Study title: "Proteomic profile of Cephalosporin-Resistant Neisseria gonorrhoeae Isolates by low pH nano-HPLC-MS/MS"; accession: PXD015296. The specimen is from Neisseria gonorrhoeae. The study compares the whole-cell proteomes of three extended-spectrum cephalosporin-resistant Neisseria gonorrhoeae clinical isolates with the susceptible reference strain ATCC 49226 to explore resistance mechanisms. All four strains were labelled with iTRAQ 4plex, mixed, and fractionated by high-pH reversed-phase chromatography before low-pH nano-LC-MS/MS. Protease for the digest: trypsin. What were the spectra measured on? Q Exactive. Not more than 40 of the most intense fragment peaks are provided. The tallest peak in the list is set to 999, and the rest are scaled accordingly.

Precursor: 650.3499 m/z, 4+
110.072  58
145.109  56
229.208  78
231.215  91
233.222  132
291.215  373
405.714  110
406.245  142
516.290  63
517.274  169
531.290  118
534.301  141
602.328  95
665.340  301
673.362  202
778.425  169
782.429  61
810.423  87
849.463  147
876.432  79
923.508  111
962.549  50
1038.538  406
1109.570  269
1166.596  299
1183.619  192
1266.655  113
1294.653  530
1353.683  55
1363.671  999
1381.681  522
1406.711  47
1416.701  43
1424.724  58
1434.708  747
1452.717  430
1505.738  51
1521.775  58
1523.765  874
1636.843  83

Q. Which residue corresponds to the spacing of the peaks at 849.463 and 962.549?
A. Gap 113.086: leucine or isoleucine (L/I), residue mass 113.084.

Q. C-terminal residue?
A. Lysine, K.

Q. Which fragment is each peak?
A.
ion	m/z
b13-H2O	1363.671
b15	1523.765
b14-H2O	1434.708
b12	1294.653
b13	1381.681
b14	1452.717
b9	1038.538
y1	291.215
y4	665.340
b11	1166.596
b10	1109.570
b6	673.362
y22-NH3^2	1183.619
y5	778.425
y3-NH3	517.274
y6	849.463
y2	406.245
y3	534.301
b4	531.290
a12	1266.655
b8	923.508
b7^2	405.714
b5	602.328
b7	810.423
b16	1636.843
y3-H2O	516.290
a7	782.429
a14	1424.724
imm(H)	110.072
cleaved tag	145.109
a13	1353.683
b15-H2O	1505.738
y7	962.549

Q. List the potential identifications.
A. [+144.1021]-ALSDAAHLDAGQSAALLALMQDK[+144.1021], probability 99%

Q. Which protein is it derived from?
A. ATP phosphoribosyltransferase regulatory subunit (hisZ, Q5F9J6), residues 169 to 191.